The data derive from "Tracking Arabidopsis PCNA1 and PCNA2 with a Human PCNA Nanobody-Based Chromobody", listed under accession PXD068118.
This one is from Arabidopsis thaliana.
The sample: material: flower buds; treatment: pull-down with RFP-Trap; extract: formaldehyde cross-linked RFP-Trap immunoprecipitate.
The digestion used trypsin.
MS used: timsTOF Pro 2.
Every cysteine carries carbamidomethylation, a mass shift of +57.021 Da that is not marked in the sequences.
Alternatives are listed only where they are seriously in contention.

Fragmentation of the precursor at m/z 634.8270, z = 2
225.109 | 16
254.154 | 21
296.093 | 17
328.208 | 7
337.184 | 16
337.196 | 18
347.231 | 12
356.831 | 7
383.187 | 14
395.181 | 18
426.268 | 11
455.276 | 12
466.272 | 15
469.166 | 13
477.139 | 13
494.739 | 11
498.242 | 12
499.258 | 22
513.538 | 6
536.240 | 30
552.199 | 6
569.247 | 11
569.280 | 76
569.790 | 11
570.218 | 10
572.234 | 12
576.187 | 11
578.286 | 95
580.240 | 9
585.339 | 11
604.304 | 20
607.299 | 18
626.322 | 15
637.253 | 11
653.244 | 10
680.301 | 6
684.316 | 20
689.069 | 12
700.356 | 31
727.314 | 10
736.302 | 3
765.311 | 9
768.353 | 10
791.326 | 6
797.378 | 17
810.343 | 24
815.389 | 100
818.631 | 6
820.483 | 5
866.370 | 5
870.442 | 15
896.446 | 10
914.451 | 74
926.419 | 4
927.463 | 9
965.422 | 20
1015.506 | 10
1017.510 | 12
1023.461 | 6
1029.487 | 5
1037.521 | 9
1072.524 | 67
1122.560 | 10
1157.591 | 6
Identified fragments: 347.231 (y3 +TVK), 585.339 (y5 +TH), 700.356 (y6 +D), 815.389 (y7 +D), 914.451 (y8 +V), 1015.506 (y9 +T), 1072.524 (y10 +G), 254.154 (b3 +[Delta:H(2)C(2)]-LGG), 684.316 (b7), 1023.461 (b10 +THT), 1122.560 (b11 +V), 466.272 (y4-H2O), 797.378 (y7-H2O), 896.446 (y8-H2O), 499.258 (y9-H2O 2+), 337.184 (b4-H2O), 626.322 (prec-NH3 2+), 469.166 (int. DDTH)
Interpretation: [Delta:H(2)C(2)]-LGGTVDDTHTVK
Match confidence: tentative, 45%